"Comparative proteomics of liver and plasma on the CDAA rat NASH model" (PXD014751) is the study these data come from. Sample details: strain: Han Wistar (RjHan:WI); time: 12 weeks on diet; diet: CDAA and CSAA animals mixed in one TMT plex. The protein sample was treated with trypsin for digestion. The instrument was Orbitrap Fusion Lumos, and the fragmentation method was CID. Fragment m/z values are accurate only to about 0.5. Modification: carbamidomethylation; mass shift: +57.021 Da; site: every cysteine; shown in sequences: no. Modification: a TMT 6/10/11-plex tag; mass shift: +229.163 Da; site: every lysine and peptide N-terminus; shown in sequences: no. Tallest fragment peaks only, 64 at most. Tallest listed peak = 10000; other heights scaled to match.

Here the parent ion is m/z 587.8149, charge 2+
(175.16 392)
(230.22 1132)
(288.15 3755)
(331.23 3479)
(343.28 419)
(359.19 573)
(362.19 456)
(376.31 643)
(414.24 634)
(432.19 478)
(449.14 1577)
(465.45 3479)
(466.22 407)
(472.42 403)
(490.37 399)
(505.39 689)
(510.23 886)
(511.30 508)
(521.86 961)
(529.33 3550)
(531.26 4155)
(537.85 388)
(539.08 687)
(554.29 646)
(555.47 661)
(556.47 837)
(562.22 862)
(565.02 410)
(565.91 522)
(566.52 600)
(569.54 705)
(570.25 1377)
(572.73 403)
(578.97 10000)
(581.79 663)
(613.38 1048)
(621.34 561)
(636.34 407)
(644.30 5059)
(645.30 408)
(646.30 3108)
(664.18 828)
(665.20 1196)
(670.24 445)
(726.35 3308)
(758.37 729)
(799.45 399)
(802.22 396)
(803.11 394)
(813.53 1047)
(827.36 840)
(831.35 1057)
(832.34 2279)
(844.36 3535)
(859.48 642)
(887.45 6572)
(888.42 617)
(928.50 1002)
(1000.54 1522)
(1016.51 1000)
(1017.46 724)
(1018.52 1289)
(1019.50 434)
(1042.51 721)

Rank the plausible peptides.
IADDNEIR
Estimated confidence: very strong
Runners-up: none

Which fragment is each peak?
175.16 → y1
288.15 → y2
343.28 → b1
414.24 → b2
529.33 → b3
531.26 → y4
578.97 → precursor-H2O²⁺
644.30 → b4
645.30 → b4 13C
646.30 → y5
758.37 → b5
832.34 → y7
859.48 → a6
887.45 → b6
888.42 → b6 13C
1000.54 → b7

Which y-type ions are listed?
y1, y2, y4, y5 and y7.

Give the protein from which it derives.
Prolow-density lipoprotein receptor-related protein 1 (Lrp1, G3V928), residues 3873 to 3880.

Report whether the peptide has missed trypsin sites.
No missed sites.

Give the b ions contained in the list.
b1, b2, b3, b4, b5, b6 and b7.